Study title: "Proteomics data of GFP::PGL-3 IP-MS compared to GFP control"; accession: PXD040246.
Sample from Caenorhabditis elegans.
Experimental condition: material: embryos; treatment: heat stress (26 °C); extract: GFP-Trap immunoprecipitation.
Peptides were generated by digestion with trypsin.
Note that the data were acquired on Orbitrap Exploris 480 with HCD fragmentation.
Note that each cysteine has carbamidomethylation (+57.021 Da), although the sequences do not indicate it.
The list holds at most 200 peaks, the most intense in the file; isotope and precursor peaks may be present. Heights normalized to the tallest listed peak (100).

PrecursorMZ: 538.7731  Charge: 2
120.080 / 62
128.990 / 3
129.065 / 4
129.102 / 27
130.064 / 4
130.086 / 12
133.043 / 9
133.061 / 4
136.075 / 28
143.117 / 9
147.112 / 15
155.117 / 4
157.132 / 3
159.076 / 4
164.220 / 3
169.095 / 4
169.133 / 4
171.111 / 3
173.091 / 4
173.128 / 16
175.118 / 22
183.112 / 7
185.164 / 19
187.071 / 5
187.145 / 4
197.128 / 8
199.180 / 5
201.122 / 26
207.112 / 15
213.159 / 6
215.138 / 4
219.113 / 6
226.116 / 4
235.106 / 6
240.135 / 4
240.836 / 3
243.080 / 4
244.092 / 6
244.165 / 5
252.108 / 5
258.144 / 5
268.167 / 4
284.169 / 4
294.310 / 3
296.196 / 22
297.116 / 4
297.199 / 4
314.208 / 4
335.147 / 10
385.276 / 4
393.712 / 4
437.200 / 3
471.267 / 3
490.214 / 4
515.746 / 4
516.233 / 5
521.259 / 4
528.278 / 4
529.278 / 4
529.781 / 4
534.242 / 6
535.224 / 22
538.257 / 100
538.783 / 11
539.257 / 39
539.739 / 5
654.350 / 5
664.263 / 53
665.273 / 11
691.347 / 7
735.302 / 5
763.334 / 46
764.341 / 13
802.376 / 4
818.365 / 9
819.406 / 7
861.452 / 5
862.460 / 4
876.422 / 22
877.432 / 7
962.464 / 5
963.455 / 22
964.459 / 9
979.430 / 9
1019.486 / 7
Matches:
  LSLVEAECR, 0.99
Modified residues: only the fixed ones; Calculated monoisotopic mass: 1075.5332 Da; Precursor error: -1.4 ppm; Intensity explained: 34%; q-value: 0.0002; Protein: Rab GTPase-activating protein tbc-11 (tbc-11, H2KZZ6); Position in protein: 880-888; Stretches of unproven order: A6-E7
Ion assignments: 175.118 [y1], 335.147 [y2], 535.224 [y4], 664.263 [y5], 763.334 [y6], 876.422 [y7], 963.455 [y8], 201.122 [b2], 314.208 [b3], 183.112 [b2-H2O], 296.196 [b3-H2O], 173.128 [a2], 133.043 [immonium C(cam)], 297.199 [b3-H2O M+1], 764.341 [y6 M+1], 877.432 [y7 M+1], 964.459 [y8 M+1]